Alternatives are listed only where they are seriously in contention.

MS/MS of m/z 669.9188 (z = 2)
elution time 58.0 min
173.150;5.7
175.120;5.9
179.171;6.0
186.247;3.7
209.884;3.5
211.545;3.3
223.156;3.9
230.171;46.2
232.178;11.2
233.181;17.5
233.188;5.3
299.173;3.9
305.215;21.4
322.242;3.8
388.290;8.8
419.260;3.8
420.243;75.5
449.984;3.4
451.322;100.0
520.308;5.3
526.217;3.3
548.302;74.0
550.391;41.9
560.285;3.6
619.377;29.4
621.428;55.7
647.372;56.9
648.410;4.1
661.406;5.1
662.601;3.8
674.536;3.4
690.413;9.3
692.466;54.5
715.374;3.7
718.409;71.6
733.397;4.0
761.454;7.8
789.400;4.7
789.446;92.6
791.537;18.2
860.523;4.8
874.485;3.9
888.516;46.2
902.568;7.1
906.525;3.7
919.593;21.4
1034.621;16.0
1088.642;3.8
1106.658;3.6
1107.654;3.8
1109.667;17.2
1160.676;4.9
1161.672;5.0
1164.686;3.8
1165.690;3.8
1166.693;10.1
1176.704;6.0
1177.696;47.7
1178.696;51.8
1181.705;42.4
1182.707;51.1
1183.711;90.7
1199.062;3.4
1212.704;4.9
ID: (+304.21)-DQVAAVK(+304.21) - confident
Modified residues: a TMTpro tag on the N-terminus and a TMTpro tag on K7
Molecular formula: C47[13C]14H105N11[15N]4O17
Monoisotopic mass: 1337.8164 Da
Precursor error: +5.0 ppm
Explained intensity: 60%
Backbone bonds with an ion: 6 of 6
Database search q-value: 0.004
Source protein: Inactive dipeptidyl peptidase 10 (Dpp10, Q6NXK7)
Location: 627-633
Organism: Mus musculus
Precursor neutral mass: 1337.823 Da
Stretches of unproven order: none
Identified fragments:
y1: 451.32
y2: 550.39
y3: 621.43
y4: 692.47
y5: 791.54
y6: 919.59
b1: 420.24
b2: 548.30
b3: 647.37
b4: 718.41
b5: 789.45
b6: 888.52
y6-NH3: 902.57
a2: 520.31
a3: 619.38
a4: 690.41
a5: 761.45
a6: 860.52
precursor-NH3++: 661.41
int QVA: 299.17
intact tag: 305.22

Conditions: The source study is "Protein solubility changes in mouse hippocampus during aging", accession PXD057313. Sample: Mus musculus. Sample conditions: run type: fraction series; material: hippocampus; fraction: 40. Proteolysis was carried out with trypsin. Spectra from Orbitrap Exploris 480, fragmentation method HCD.